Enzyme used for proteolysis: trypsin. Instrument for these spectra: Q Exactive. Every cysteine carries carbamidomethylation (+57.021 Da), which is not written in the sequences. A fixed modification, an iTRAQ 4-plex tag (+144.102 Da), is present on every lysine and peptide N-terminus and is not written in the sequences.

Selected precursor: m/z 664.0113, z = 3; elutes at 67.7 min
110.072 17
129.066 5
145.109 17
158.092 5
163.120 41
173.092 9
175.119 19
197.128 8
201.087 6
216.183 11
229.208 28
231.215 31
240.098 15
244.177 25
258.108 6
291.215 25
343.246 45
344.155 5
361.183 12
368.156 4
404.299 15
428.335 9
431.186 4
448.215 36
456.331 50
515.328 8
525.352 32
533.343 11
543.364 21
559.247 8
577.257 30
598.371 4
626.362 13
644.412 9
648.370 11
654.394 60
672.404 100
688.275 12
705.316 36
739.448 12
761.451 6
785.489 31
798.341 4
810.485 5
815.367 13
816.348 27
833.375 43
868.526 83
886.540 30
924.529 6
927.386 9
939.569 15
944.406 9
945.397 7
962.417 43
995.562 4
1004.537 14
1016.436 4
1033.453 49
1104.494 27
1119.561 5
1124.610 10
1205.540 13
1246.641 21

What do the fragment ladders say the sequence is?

In neutral form, the 3+ precursor at m/z 664.0113 has a mass of 1989.012 Da.

For the y series, read from the C-terminus and start from water plus a proton (19.018):
y1 175.119: +156.101 = R
y(n) 361.183: +186.064 = a gap that fits W, or A + D, or E + G (order open)
y(n) 448.215: +87.032 = S
y(n) 577.257: +129.042 = E
y(n) 705.316: +128.059 = Q
y(n) 833.375: +128.059 = Q
y(n) 962.417: +129.042 = E
y(n) 1033.453: +71.036 = A
y(n) 1104.494: +71.041 = A
y(n) 1205.540: +101.046 = T
From the last y ion to the intact peptide (MH+): 784.48 = an unresolved gap

Series: b; read from: N-terminus; start: a proton (1.007):
b1 244.177: +243.170 = V with the terminal +144.10
b2 343.246: +99.069 = V
b3 456.331: +113.085 = L/I
b4 543.364: +87.033 = S
b5 672.404: +129.040 = E
b6 785.489: +113.085 = L/I
b7 886.540: +101.051 = T

What the steps support is VVLSELTAAEQQES[gap 186.064]R; they leave the rest open. I and L are not distinguished.

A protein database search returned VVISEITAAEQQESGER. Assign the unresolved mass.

186.064 = GE (calculated 186.064)
Peptide mass: 1989.014 Da (calculated).

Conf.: 99%
Marked peaks: 672.404 -> b5; 868.526 -> b7-18; 654.394 -> b5-18; 456.331 -> b3; 1033.453 -> y9; 343.246 -> b2; 962.417 -> y8; 833.375 -> y7; 448.215 -> y4; 705.316 -> y6; 525.352 -> b4-18; 785.489 -> b6; 577.257 -> y5; 886.540 -> b7; 1104.494 -> y10; 816.348 -> y7-17; 244.177 -> b1; 543.364 -> b4; 175.119 -> y1; 145.109 -> intact tag; 939.569 -> b8-18; 240.098 -> internal EQ-18; 1205.540 -> y11; 815.367 -> y7-18; 361.183 -> y3; 216.183 -> a1; 173.092 -> internal TA; 644.412 -> a5; 944.406 -> y8-18; 428.335 -> a3; 559.247 -> y5-18; 945.397 -> y8-17; 258.108 -> internal EQ; 201.087 -> internal AE; 158.092 -> y1-17; 344.155 -> y3-17; 431.186 -> y4-17; 1016.436 -> y9-17